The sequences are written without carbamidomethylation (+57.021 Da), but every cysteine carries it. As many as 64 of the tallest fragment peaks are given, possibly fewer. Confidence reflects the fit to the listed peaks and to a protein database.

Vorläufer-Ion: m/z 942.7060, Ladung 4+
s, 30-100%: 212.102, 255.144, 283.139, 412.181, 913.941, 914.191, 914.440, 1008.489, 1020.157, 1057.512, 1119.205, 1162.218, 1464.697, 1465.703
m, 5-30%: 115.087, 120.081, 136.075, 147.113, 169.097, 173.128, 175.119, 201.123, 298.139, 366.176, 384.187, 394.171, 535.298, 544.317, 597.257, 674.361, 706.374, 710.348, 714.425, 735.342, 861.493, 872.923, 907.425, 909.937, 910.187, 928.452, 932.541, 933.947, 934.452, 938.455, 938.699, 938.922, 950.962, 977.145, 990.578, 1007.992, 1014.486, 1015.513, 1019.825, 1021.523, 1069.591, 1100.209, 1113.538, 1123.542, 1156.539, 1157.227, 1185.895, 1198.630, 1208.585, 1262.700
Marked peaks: y1 175.119 | y4 544.317 | y6 714.425 | y7 861.493 | y8 932.541 | y9 1069.591 | y9(2+) 535.298 | y10 1198.630 | y12(2+) 706.374 | y15(2+) 872.923 | y17(2+) 950.962 | y18(2+) 1008.489 | y20(2+) 1123.542 | y22(2+) 1208.585 | y26(2+) 1465.703 | y27(3+) 1020.157 | y33(4+) 914.191 | b3 212.102 | b4 283.139 | b5 412.181 | b7 597.257 | b8 710.348 | y16-NH3(2+) 913.941 | b5-H2O 394.171 | a4 255.144 | a5 384.187 | prec-NH3(4+) 938.455 | int PA 169.097 | int PAE 298.139 | int VEH 366.176 | imm F 120.081 | y33(4+) iso1 914.440 | prec-NH3(4+) iso1 938.699
Leading candidate: GGPAEGQLQENDRVAMVN(+0.98)GVSMDNVEHAFAVQQLR
Match confidence: tentative
Competing matches: GGPAEGQLQENDRVAMVNGVSMDNVEHAFAVQQLR picked at isotope +1 - tentative

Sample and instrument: Sample origin: Homo sapiens. Sample details: material: primary fallopian tube epithelial cells. The proteins were cleaved with trypsin. Fragmentation was carried out by HCD.